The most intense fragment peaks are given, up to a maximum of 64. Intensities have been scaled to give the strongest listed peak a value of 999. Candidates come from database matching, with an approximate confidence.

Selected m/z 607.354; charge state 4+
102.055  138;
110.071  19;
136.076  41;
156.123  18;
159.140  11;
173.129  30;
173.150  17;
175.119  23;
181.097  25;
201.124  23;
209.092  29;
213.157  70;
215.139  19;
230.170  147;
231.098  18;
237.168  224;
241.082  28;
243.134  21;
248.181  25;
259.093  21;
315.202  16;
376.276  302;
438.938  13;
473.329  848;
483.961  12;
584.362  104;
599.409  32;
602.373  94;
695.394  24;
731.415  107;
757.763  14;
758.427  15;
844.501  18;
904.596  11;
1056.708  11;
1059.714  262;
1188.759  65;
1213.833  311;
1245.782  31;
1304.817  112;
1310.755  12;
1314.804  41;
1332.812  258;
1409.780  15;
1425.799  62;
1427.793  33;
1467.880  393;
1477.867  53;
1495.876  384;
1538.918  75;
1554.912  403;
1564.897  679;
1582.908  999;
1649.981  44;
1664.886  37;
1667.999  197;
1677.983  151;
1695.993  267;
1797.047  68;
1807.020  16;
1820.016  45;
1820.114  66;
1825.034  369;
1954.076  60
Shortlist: {"[TMT6plex]-K[TMT6plex]K[TMT6plex]DEGSYSLEEPK[TMT6plex]": 0.99}
Calculated monoisotopic mass: 2425.3876 Da; Matched intensity: 87%; Protein: Syndecan-1 (SDC1, P18827); Organism: Homo sapiens; Precursor neutral mass: 2425.387 Da
Matched peaks:
102.055  138 imm E;
110.071  19 unknown;
136.076  41 imm Y;
156.123  18 unknown;
159.140  11 unknown;
173.129  30 int. SL-CO;
173.150  17 unknown;
175.119  23 unknown;
181.097  25 unknown;
201.124  23 int. SL;
209.092  29 unknown;
213.157  70 unknown;
215.139  19 int. LE-CO;
230.170  147 tag ion;
231.098  18 int. EE-CO;
237.168  224 y2++;
241.082  28 int. EE-H2O;
243.134  21 int. LE;
248.181  25 unknown;
259.093  21 int. EE;
315.202  16 unknown;
376.276  302 y1;
438.938  13 unknown;
473.329  848 y2;
483.961  12 unknown;
584.362  104 y3-H2O;
599.409  32 unknown;
602.373  94 y3;
695.394  24 unknown;
731.415  107 y4;
757.763  14 unknown;
758.427  15 unknown;
844.501  18 y5;
904.596  11 unknown;
1056.708  11 unknown;
1059.714  262 b3;
1188.759  65 b4;
1213.833  311 unknown;
1245.782  31 b5;
1304.817  112 a6;
1310.755  12 unknown;
1314.804  41 b6-H2O;
1332.812  258 b6;
1409.780  15 unknown;
1425.799  62 unknown;
1427.793  33 unknown;
1467.880  393 a7;
1477.867  53 b7-H2O;
1495.876  384 b7;
1538.918  75 unknown;
1554.912  403 a8;
1564.897  679 b8-H2O;
1582.908  999 b8;
1649.981  44 unknown;
1664.886  37 unknown;
1667.999  197 a9;
1677.983  151 b9-H2O;
1695.993  267 b9;
1797.047  68 a10;
1807.020  16 b10-H2O;
1820.016  45 unknown;
1820.114  66 unknown;
1825.034  369 b10;
1954.076  60 b11

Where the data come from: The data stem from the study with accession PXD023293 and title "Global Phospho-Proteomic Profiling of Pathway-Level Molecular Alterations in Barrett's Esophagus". Derived from Homo sapiens. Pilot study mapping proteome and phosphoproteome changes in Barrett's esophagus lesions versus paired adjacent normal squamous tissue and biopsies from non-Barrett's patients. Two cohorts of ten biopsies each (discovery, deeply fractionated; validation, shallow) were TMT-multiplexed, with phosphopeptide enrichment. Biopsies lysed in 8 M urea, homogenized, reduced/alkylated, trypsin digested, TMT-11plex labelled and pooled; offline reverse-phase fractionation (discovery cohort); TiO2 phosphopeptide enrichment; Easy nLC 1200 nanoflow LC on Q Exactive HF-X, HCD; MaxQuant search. Experimental condition: material: esophageal biopsy; multiplexed: Barrett's esophagus, paired adjacent normal and non-Barrett's control biopsies. Digestion: trypsin. Instrument: Q Exactive HF-X. Fragments with a clear isotope pattern were recalculated as singly charged ions.